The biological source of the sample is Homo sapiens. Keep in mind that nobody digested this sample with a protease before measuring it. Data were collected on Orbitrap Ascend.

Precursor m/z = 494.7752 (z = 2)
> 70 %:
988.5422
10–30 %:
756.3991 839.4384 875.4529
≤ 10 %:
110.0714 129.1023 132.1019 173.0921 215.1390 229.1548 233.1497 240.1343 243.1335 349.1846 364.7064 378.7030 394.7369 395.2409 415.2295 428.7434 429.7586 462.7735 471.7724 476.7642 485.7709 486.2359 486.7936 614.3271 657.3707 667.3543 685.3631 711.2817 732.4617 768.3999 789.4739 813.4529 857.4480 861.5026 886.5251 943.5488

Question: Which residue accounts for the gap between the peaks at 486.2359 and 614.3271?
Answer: For a gap of 128.0912, the match is lysine (K), with residue mass 128.0950.

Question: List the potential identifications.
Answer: AEREKAATL, probability 0.99

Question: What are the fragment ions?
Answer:
y1	132.1019
y2	233.1497
y7^2	394.7369
b4	486.2359
b5	614.3271
b6	685.3631
b7	756.3991
b7^2	378.7030
b8	857.4480
y2-H2O	215.1390
b6-H2O	667.3543
b8-H2O	839.4384
a2	173.0921
a6	657.3707
parent-H2O^2	485.7709
parent	988.5422